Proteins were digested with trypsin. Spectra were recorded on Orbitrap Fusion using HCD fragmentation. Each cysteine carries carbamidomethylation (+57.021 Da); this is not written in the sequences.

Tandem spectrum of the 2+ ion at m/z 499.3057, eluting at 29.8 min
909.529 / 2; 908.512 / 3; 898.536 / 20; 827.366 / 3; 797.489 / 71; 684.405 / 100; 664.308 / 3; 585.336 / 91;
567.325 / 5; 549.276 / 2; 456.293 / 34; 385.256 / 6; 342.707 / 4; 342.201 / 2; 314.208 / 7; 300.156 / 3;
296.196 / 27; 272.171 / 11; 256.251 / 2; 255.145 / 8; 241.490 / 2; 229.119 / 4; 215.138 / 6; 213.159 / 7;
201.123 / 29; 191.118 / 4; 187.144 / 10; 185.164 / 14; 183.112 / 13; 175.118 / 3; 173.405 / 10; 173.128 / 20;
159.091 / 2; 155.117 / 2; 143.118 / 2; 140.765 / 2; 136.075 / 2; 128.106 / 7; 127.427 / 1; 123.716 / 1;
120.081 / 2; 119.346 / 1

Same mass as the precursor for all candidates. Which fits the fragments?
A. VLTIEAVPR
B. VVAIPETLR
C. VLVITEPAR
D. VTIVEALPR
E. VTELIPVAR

Answer: D

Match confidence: secure, 99%
Ions assigned:
mz,ion
175.118,y1
272.171,y2
385.256,y3
456.293,y4
585.336,y5
684.405,y6
342.707,y6^2
797.489,y7
898.536,y8
201.123,b2
314.208,b3
255.145,y2-NH3
567.325,y5-H2O
183.112,b2-H2O
296.196,b3-H2O
173.128,a2
185.164,IV-CO internal
187.144,TI-CO internal
213.159,IV internal
215.138,TI internal
229.119,VE internal
300.156,VEA internal
342.201,IVE internal